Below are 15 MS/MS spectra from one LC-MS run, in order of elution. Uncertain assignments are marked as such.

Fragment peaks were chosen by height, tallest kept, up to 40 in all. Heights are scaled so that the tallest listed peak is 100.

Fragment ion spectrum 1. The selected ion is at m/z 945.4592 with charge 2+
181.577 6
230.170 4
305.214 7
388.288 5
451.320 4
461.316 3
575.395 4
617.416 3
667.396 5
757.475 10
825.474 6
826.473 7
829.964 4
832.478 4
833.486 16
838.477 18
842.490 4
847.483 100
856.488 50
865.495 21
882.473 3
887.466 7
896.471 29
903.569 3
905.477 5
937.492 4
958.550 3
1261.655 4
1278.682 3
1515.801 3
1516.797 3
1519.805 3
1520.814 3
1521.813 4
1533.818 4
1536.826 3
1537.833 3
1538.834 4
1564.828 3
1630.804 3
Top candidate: [+304.2071]-RRGT[+79.9663]GGSESS[+79.9663]K[+304.2071] 50% / [+304.2071]-RRGT[+79.9663]GGSES[+79.9663]SK[+304.2071] 35%
Too few site-determining ions to place the modification firmly.
Assignments (top candidate): intact tag 305.214, y1 451.320, b1 461.316, b2 617.416, b4-H3PO4 757.475, p-H3PO4++ 896.471, y7-H3PO4 937.492, b7-H3PO4 958.550

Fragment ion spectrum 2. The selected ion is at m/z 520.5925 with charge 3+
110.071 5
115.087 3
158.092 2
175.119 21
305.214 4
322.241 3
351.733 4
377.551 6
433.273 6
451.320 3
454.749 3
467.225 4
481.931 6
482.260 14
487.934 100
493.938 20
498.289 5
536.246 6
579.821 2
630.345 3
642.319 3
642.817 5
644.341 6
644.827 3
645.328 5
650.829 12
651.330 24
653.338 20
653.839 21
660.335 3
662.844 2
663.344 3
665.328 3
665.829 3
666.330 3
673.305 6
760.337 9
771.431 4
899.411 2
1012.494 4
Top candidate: [+304.2071]-QLRSHS[+79.9663]YER 95%
PTMs: a TMTpro tag on the N-terminus and phosphorylation on S6 | Formula: C57[13C]7H104N19[15N]2O22P | Error: -1.4 ppm
Assignments: Imm-H 110.071, y1-NH3 158.092, y1 175.119, intact tag 305.214, b3++ 351.733, b1 433.273, y3 467.225, p-H3PO4+++ 487.934, b6-H3PO4++ 498.289, y4-H3PO4 536.246, b7-H3PO4++ 579.821, b8-H3PO4++ 644.341, y5-H3PO4 673.305, y6-H3PO4 760.337

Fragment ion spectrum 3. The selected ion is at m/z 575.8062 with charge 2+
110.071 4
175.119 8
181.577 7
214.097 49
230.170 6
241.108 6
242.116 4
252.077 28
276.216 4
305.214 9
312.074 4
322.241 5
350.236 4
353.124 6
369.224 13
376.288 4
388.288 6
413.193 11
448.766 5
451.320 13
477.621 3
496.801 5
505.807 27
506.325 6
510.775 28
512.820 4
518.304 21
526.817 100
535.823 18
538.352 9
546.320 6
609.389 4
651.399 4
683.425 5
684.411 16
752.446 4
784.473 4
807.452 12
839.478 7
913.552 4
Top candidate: [+304.2071]-RGPS[+79.9663]PPR 90%
PTMs: a TMTpro tag on the N-terminus and phosphorylation on S4 | Formula: C40[13C]7H81N14[15N]2O15P | Error: -0.2 ppm | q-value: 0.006
Assignments: y1 175.119, intact tag 305.214, y3 369.224, p-H3PO4++ 526.817, b4-H3PO4 684.411

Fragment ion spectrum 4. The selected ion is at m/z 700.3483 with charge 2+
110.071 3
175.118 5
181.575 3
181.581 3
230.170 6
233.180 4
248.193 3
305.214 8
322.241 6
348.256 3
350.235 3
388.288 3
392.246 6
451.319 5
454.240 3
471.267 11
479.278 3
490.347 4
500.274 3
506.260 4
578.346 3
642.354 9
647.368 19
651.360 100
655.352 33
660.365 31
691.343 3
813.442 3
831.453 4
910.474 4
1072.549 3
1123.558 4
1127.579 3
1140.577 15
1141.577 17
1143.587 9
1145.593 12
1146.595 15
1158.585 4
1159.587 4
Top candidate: [+304.2071]-SSVS[+79.9663]PSPAAGR 99%
PTMs: a TMTpro tag on the N-terminus and phosphorylation on S4 | Formula: C49[13C]7H96N15[15N]2O22P | Error: -0.6 ppm | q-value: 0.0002
Assignments: y1 175.118, intact tag 305.214, b1 392.246, y5-NH3 454.240, y5 471.267, b2 479.278, b3 578.346, b4-H3PO4 647.368, p-H3PO4++ 651.360, y7 655.352, p-H2O++ 691.343, b6-H3PO4 831.453, y10-H3PO4 910.474

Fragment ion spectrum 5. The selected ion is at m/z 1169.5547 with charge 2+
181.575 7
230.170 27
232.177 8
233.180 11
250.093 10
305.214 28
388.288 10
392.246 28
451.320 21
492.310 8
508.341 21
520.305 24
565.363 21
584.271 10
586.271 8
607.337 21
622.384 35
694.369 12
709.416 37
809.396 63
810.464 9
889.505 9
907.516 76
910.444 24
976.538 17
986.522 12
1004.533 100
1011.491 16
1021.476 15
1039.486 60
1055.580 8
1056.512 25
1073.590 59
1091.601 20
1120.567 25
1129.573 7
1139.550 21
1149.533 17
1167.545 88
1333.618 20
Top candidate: [+304.2071]-SQSSDTEQPS[+79.9663]PTSGGGK[+304.2071] 99%
PTMs: a TMTpro tag on the N-terminus, phosphorylation on S10 and a TMTpro tag on K17 | Formula: C80[13C]14H155N22[15N]4O40P | Error: -1.5 ppm | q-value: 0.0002
Assignments: intact tag 305.214, b1 392.246, y1 451.320, a2 492.310, y2 508.341, b2 520.305, y3 565.363, b3 607.337, y4 622.384, b4 694.369, y5 709.416, b5 809.396, y6 810.464, y7-H2O 889.505, y7 907.516, b6 910.444, y8-H3PO4 976.538, a7 1011.491, b7-H2O 1021.476, b7 1039.486, y8-H2O 1056.512, y9-H3PO4 1073.590, p-H3PO4++ 1120.567, a8 1139.550, b8-H2O 1149.533, b8 1167.545, b10-H3PO4 1333.618

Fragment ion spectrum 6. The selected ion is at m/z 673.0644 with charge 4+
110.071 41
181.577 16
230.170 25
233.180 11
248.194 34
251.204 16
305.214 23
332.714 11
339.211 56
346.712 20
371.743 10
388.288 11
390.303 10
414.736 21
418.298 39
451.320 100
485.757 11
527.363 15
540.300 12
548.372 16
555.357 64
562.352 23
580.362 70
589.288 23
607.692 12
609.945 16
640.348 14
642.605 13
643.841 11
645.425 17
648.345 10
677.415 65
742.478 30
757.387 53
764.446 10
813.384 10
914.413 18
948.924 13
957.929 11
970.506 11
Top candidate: [+304.2071]-LHHYDERS[+79.9663]DGESDSPEK[+304.2071] 90% / [+304.2071]-LHHYDERSDGES[+79.9663]DSPEK[+304.2071] 5%
Too few site-determining ions to place the modification firmly.
PTMs: a TMTpro tag on the N-terminus, phosphorylation on S8 and a TMTpro tag on K17 | Formula: C98[13C]14H172N27[15N]4O43P | Error: -1.1 ppm | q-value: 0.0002
Assignments (top candidate): Imm-H 110.071, intact tag 305.214, y3++ 339.211, b3++ 346.712, a1 390.303, b1 418.298, y1 451.320, b5++ 485.757, a2 527.363, b2 555.357, y2-H2O 562.352, y2 580.362, b13+++ 642.605, y3 677.415, y4 764.446, b11-H3PO4++ 813.384, b13-H3PO4++ 914.413, b14-H3PO4++ 957.929, b5 970.506

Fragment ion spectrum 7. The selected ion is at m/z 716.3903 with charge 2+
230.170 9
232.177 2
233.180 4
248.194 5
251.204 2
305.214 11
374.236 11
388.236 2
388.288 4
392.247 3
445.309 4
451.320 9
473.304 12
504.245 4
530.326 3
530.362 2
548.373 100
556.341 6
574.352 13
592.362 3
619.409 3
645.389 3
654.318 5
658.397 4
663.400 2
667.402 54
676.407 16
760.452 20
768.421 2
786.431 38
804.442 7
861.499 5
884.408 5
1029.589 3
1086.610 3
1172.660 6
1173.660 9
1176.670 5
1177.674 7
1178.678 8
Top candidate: [+304.2071]-S[+79.9663]VTPDPK[+304.2071] 95%
PTMs: a TMTpro tag on the N-terminus, phosphorylation on S1 and a TMTpro tag on K7 | Formula: C48[13C]14H105N10[15N]4O21P | Error: -0.5 ppm | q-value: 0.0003
Assignments: intact tag 305.214, y1 451.320, b2-H3PO4 473.304, y2-H2O 530.362, y2 548.373, b3-H3PO4 574.352, y3-H2O 645.389, b3-H2O 654.318, y3 663.400, p-H3PO4++ 667.402, y4 760.452, b5-H3PO4 786.431, y5 861.499, b5 884.408

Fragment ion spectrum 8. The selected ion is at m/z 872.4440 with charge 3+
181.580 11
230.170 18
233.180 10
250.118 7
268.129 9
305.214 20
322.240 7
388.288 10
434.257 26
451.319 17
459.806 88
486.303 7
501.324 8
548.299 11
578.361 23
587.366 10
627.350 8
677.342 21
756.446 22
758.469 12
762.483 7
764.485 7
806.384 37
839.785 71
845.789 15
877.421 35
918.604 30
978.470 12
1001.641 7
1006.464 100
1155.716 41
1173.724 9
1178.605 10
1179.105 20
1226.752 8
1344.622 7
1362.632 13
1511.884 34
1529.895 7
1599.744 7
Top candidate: [+304.2071]-ENEEAEPSTAPGT[+79.9663]PTLRK[+304.2071] 99%
PTMs: a TMTpro tag on the N-terminus, phosphorylation on T13 and a TMTpro tag on K18 | Formula: C96[13C]14H182N25[15N]4O41P | Error: -1.3 ppm | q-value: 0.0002
Assignments: intact tag 305.214, b1 434.257, y1 451.319, y5++ 459.806, y6-H3PO4++ 501.324, b2 548.299, y8-H3PO4++ 578.361, y8++ 627.350, b3 677.342, y12-H3PO4++ 756.446, b4 806.384, p-H3PO4+++ 839.785, b5 877.421, y5 918.604, a6 978.470, y6-H3PO4 1001.641, b6 1006.464, y8-H3PO4 1155.716, y9-H3PO4 1226.752, b10-H2O 1344.622, b10 1362.632, y12-H3PO4 1511.884, b13-H3PO4 1599.744

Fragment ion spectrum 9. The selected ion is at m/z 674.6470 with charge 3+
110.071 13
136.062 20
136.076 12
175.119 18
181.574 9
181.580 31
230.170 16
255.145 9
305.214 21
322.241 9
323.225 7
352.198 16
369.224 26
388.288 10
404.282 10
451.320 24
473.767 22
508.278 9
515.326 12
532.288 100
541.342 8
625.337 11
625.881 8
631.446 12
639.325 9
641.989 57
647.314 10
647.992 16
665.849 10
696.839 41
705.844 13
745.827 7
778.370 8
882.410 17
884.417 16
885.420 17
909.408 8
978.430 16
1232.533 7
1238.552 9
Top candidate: [+304.2071]-ARPTTDS[+79.9663]FDDYPPR 90%
PTMs: a TMTpro tag on the N-terminus and phosphorylation on S7 | Formula: C79[13C]7H130N21[15N]2O31P | Error: -1.2 ppm | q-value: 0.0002
Assignments: Imm-Y 136.076, y1 175.119, y2-NH3 255.145, intact tag 305.214, y3-NH3 352.198, y3 369.224, b6++ 473.767, b7-H3PO4++ 508.278, b2-NH3 515.326, y4 532.288, b9-H3PO4++ 639.325, p-H3PO4+++ 641.989, y5 647.314, b10-H3PO4++ 696.839, b10++ 745.827, b11-H3PO4++ 778.370, y7 909.408, y8-H3PO4 978.430

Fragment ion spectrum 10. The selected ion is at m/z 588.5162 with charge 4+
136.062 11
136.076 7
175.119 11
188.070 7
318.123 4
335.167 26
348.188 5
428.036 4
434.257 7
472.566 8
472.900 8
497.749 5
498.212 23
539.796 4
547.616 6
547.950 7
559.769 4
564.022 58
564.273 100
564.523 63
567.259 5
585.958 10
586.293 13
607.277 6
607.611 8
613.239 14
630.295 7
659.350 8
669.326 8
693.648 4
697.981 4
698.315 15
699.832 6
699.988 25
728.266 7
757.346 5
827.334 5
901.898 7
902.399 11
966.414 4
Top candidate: [+304.2071]-EGS[+79.9663]YDRYLRVDDYC[+57.0215]R 80% / [+304.2071]-EGSY[+79.9663]DRYLRVDDYC[+57.0215]R 15%
Too few site-determining ions to place the modification firmly.
Assignments (top candidate): Imm-Y 136.076, y1 175.119, y2-NH3 318.123, b1 434.257, y10+++ 472.566, y10+++ iso1 472.900, b6-H3PO4++ 497.749, y3 498.212, p-H3PO4++++ 564.022, p-H3PO4++++ iso1 564.273, p-H3PO4++++ iso2 564.523, y4 613.239, y9++ 630.295, y10-NH3++ 699.832, y5 728.266, y11-NH3++ 757.346, y6 827.334, y7-NH3 966.414

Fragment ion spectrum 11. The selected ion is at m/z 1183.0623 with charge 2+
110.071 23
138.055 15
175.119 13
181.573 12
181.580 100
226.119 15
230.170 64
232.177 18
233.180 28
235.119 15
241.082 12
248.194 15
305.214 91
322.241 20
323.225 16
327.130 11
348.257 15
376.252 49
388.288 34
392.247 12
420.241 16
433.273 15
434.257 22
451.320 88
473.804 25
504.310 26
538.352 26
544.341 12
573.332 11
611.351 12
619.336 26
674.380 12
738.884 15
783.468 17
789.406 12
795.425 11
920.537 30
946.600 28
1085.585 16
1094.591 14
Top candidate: [+304.2071]-AQS[+79.9663]TDSLGTSSS[+79.9663]LQSK[+304.2071] 15% / [+304.2071]-AQS[+79.9663]TDSLGTSS[+79.9663]SLQSK[+304.2071] 10% / [+304.2071]-AQS[+79.9663]TDSLGTS[+79.9663]SSLQSK[+304.2071] 10% / [+304.2071]-AQST[+79.9663]DSLGTSSS[+79.9663]LQSK[+304.2071] 5%
Too few site-determining ions to place the modification firmly.
Assignments (top candidate): intact tag 305.214, a1 348.257, b1 376.252, y1 451.320, b2 504.310, y2 538.352, b3-H3PO4 573.332, b4-H3PO4 674.380, b5-H3PO4 789.406

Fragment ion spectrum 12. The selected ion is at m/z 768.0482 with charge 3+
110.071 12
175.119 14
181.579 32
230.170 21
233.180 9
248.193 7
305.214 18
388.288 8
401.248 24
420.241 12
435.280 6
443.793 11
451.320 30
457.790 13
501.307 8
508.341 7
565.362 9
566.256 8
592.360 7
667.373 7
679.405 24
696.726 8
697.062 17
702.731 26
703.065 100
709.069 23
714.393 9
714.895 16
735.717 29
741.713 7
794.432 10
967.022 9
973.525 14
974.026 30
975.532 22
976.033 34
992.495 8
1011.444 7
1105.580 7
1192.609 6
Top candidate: [+304.2071]-GRTLS[+79.9663]ISLS[+79.9663]EDGGGGK[+304.2071] 85% / [+304.2071]-GRT[+79.9663]LSISLS[+79.9663]EDGGGGK[+304.2071] 10%
Too few site-determining ions to place the modification firmly.
PTMs: a TMTpro tag on the N-terminus, phosphorylation on S5, phosphorylation on S9 and a TMTpro tag on K16 | Formula: C78[13C]14H160N22[15N]4O37P2 | Error: -1.6 ppm | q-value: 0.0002
Assignments (top candidate): intact tag 305.214, b5-H3PO4++ 401.248, y1 451.320, b6-H3PO4++ 457.790, b2-NH3 501.307, y2 508.341, y3 565.362, y5 679.405, y6 794.432, y8-H3PO4 992.495, y9-H3PO4 1105.580, y10-H3PO4 1192.609

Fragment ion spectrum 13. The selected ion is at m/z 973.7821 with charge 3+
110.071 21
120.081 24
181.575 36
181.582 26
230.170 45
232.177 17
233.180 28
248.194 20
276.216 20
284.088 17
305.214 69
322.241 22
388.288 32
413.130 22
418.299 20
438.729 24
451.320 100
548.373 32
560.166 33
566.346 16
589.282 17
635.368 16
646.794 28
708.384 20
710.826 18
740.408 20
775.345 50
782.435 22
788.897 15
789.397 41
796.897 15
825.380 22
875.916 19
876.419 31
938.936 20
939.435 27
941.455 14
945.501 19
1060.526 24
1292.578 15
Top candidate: [+304.2071]-GRADGDWDDQEVLDYFS[+79.9663]DK[+304.2071] 99%
PTMs: a TMTpro tag on the N-terminus, phosphorylation on S17 and a TMTpro tag on K19 | Formula: C112[13C]14H186N27[15N]4O46P | Error: -0.4 ppm
Assignments: Imm-F 120.081, intact tag 305.214, b6++ 438.729, y1 451.320, y2 566.346, b8++ 589.282, y3-H3PO4 635.368, b9++ 646.794, b10++ 710.826, b11++ 775.345, y4-H3PO4 782.435, b14++ 938.936, b14++ iso1 939.435, y5-H3PO4 945.501, y6-H3PO4 1060.526, b9 1292.578

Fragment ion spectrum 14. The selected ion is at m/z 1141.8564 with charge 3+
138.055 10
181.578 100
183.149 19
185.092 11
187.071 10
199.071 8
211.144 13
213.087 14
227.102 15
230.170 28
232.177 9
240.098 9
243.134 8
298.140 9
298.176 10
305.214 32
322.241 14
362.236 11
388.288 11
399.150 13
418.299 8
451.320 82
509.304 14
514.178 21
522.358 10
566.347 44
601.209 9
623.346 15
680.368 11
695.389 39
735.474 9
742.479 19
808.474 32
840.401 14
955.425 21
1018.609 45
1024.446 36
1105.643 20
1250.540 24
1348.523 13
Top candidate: [+304.2071]-GFNGC[+57.0215]DS[+79.9663]PEPDGEDSLEQSPLLEDK[+304.2071] 99%
PTMs: a TMTpro tag on the N-terminus, carbamidomethylation on C5, phosphorylation on S7 and a TMTpro tag on K25 | Formula: C129[13C]14H222N31[15N]4O57PS | Error: +3.4 ppm | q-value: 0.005
Assignments: internal PL-CO 183.149, internal SP 185.092, internal GE 187.071, internal PL 211.144, internal PD 213.087, internal PE 227.102, internal LE 243.134, internal SPL 298.176, intact tag 305.214, b1 362.236, internal EPDG 399.150, y1 451.320, b2 509.304, internal PDGED 514.178, y2 566.347, internal PDGEDS 601.209, b3 623.346, b4 680.368, y3 695.389, y4 808.474, b5 840.401, b6 955.425, y6 1018.609, b7-H3PO4 1024.446, y7 1105.643, b9-H3PO4 1250.540, b9 1348.523

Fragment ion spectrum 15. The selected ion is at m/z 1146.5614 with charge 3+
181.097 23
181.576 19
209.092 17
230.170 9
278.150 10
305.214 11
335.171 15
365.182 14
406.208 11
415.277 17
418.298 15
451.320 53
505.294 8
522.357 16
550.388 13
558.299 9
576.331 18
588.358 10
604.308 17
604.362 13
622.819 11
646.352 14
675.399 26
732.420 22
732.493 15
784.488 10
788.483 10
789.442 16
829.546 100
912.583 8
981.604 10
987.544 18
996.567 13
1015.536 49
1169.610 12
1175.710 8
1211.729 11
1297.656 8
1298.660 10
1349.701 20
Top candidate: [+304.2071]-EAAVLS[+79.9663]EEELDQEVTIGDEPDSFVK[+304.2071] 90%
PTMs: a TMTpro tag on the N-terminus, phosphorylation on S6 and a TMTpro tag on K25 | Formula: C134[13C]14H236N29[15N]4O57P | Error: -1.4 ppm | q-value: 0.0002
Assignments: intact tag 305.214, y1 451.320, b2 505.294, y2 550.388, b3 576.331, b4 675.399, y4 784.488, b5 788.483, y6 996.567, y9 1297.656, y9 iso1 1298.660

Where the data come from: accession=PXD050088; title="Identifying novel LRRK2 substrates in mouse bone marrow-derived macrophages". The biological material was derived from Mus musculus. Conditions of this sample: material: bone marrow-derived macrophages. Protein cleavage by trypsin. Spectra were acquired by HCD fragmentation; the instrument was Orbitrap Eclipse.